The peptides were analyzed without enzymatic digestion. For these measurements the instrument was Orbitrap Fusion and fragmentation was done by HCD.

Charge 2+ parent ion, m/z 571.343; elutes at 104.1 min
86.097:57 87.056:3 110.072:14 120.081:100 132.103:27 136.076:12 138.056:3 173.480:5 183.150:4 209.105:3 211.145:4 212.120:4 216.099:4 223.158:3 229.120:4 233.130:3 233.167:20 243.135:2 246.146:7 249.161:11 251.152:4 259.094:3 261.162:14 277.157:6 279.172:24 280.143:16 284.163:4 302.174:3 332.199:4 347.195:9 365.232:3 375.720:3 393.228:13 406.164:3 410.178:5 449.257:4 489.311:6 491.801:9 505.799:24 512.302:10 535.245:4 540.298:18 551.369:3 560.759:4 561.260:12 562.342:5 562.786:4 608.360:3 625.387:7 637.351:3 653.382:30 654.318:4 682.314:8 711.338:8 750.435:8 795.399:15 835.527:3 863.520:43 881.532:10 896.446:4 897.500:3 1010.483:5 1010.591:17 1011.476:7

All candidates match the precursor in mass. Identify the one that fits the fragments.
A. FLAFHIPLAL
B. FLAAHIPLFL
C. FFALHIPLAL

B, FLAAHIPLFL. Compare the matched b and y ions: 6 for A, 13 for B and 3 for C.

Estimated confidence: near certain, 99%
Fragment matches: 120.081 = imm F, 86.097 = imm L/I, 863.520 = b8, 653.382 = b6, 132.103 = y1, 279.172 = y2, 505.799 = b9(2+), 233.167 = a2, 540.298 = b5, 1010.591 = b9, 280.143 = internal AAH, 110.072 = imm H, 261.162 = b2, 393.228 = internal LAAH, 881.532 = y8, 512.302 = a5, 750.435 = b7, 625.387 = a6, 489.311 = y4, 562.342 = precursor-H2O(2+), 183.150 = internal IP-CO, 332.199 = b3, 251.152 = internal HI, 211.145 = internal IP, 835.527 = a8, 209.105 = internal AH, 223.158 = internal HI-CO, 375.720 = b7(2+)
Probable second peptide in the scan: YLEEFITNI, 2+, precursor 571.29. Ions: 246.146 = y2, 277.157 = b2, 347.195 = y3, 535.245 = b4, 682.314 = b5, 795.399 = b6, 896.446 = b7